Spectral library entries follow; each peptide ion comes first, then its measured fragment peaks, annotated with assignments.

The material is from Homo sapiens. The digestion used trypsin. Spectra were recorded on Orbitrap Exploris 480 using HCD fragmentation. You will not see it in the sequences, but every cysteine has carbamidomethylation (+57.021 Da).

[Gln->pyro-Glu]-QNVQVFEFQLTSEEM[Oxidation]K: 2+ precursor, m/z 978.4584
113.060	54	?
120.081	117	imm(F)
129.102	40	y1-H2O
147.113	70	y1
159.092	74	?
173.129	133	?
182.129	47	?
183.114	64	?
200.140	103	internal VQ-CO
201.124	64	?
226.083	65	b2
228.134	326	internal VQ
242.152	35	internal QL
276.135	67	y2-H2O
277.120	58	y2-NH3
280.129	155	?
294.150	139	y2
297.156	470	a3
316.151	61	?
325.101	39	?
325.151	826	b3
341.182	41	?
342.177	220	internal NVQ
387.168	36	?
405.179	112	y3-H2O
423.191	93	y3
425.215	58	a4
436.181	115	b4-NH3
446.266	51	?
453.209	999	b4
507.259	56	?
524.281	157	a5
535.244	46	?
552.279	579	b5
575.268	131	y5-CH4SO
639.265	282	y5
676.313	161	y6-CH4SO
699.350	120	b6
700.341	35	?
740.312	272	y6
789.394	109	?
828.388	51	b7
835.389	53	y7-H2O
853.397	240	y7
900.439	66	?
914.504	35	?
917.458	57	y8-CH4SO
963.430	49	?
964.429	97	y8-NH3
981.458	132	y8
1064.523	197	y9-CH4SO
1102.597	44	?
1103.609	62	?
1128.524	252	y9
1193.565	196	y10-CH4SO
1257.572	195	y10
1303.720	84	?
1304.715	86	?
1322.614	35	?
1340.635	460	y11-CH4SO
1341.619	130	?
1404.640	402	y11
1439.711	157	y12-CH4SO
1503.718	122	y12
Assignment confidence: secure, 99%